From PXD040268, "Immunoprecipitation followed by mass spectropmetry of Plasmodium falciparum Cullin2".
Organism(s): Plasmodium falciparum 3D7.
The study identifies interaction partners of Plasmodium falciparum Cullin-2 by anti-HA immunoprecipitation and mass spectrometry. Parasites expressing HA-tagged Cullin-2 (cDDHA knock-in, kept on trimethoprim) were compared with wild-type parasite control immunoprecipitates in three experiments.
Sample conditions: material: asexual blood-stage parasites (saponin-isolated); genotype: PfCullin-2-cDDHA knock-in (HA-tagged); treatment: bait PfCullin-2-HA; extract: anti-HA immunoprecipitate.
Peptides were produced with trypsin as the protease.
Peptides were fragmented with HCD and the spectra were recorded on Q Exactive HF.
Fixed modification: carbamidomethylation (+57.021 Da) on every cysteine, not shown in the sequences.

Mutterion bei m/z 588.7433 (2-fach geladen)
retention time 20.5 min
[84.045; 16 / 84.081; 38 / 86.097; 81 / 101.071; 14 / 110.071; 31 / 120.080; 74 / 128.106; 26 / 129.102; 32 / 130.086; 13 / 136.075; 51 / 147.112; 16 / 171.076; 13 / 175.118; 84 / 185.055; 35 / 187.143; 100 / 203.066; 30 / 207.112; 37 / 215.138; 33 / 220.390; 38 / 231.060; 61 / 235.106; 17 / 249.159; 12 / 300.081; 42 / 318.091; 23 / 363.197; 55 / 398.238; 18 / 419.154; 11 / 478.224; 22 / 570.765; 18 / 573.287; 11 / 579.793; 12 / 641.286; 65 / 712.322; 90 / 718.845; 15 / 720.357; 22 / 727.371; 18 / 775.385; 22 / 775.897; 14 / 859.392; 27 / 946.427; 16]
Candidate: DDSFAYDSTR
Confidence: very high
Alternatives: -
Molecular formula: C49H69N13O21; Theoretical neutral mass: 1175.4731 Da; Error: -0.9 ppm; Matched intensity: 51%; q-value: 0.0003; Taxon: Plasmodium falciparum
Fragment annotation: imm F 120.080; imm Y 136.075; y1+ 175.118; a2+ 203.066; int. SF-CO 207.112; b2+ 231.060; int. SF 235.106; b3-H2O+ 300.081; b3+ 318.091; y3+ 363.197; y4+ 478.224; y5+ 641.286; y6+ 712.322; y7+ 859.392; y8+ 946.427